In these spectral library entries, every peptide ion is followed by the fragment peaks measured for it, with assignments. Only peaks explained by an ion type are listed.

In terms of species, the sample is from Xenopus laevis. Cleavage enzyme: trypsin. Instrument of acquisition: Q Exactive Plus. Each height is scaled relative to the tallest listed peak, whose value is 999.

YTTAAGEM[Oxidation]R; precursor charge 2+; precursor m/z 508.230
74.061 / 90 (T immonium); 84.045 / 68 (E-H2O immonium); 136.075 / 999 (Y immonium);
145.097 / 137 (internal TA-CO); 155.082 / 35 (internal TA-H2O); 173.091 / 171 (internal TA);
175.119 / 36 (y1); 185.091 / 110 (internal TT-H2O); 203.102 / 26 (internal TT);
237.123 / 519 (a2); 247.107 / 249 (b2-H2O); 258.156 / 129 (y2-CH4SO);
265.118 / 215 (b2); 322.153 / 96 (y2); 345.177 / 20 (internal TTAA);
348.153 / 202 (b3-H2O); 367.170 / 30 (y7-H2O++); 444.219 / 222 (y4-CH4SO);
515.255 / 367 (y5-CH4SO); 579.253 / 337 (y5); 586.293 / 273 (y6-CH4SO);
650.292 / 190 (y6); 687.338 / 604 (y7-CH4SO); 751.336 / 315 (y7);
788.385 / 118 (y8-CH4SO); 852.387 / 78 (y8)
P(correct): 99%

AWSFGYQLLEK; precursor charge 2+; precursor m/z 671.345
102.055 / 192 (E immonium); 120.081 / 337 (F immonium); 129.102 / 350 (y1-H2O);
130.086 / 183 (y1-NH3); 136.075 / 593 (Y immonium); 147.113 / 414 (y1);
159.092 / 531 (W immonium); 230.130 / 775 (a2); 258.122 / 999 (b2);
258.147 / 118 (y2-H2O); 274.118 / 105 (internal WS); 276.155 / 149 (y2);
292.128 / 119 (internal YQ); 327.142 / 127 (b3-H2O); 345.156 / 119 (b3);
349.150 / 114 (internal GYQ); 389.237 / 170 (y3); 502.320 / 195 (y4);
850.463 / 539 (y7); 997.527 / 366 (y8); 1084.565 / 865 (y9)
P(correct): 99%